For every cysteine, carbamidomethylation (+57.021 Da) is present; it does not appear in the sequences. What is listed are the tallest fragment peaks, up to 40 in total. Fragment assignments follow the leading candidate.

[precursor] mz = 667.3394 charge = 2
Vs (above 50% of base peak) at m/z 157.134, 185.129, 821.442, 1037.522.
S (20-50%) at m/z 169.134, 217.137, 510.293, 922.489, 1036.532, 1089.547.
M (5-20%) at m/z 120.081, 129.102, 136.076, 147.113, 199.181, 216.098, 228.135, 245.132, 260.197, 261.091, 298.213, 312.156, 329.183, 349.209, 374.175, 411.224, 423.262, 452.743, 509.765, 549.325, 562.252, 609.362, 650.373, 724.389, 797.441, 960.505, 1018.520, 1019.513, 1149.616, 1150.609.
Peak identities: {"120.081": "immonium F", "129.102": "y1-H2O", "136.076": "immonium Y", "147.113": "y1", "217.137": "a2", "245.132": "b2", "349.209": "y3", "374.175": "b3", "549.325": "y5", "650.373": "y6", "797.441": "y7", "960.505": "y8", "1089.547": "y9"}
Proposed sequence: LMEYFTSITTK
ID confidence: 99%
Chemical formula: C61H96N12O19S | Calculated monoisotopic mass: 1332.6635 Da | Share of listed intensity explained: 24% | Cleavages seen: 7 of 10 | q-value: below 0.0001 | Measured neutral mass: 1332.664 Da

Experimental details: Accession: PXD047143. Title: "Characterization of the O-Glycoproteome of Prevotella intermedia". Species of origin: Prevotella intermedia ATCC 25611 = DSM 20706. Recorded for this sample: strain: ATCC 25611. The digestion used trypsin. For these measurements the instrument was Orbitrap Fusion Lumos.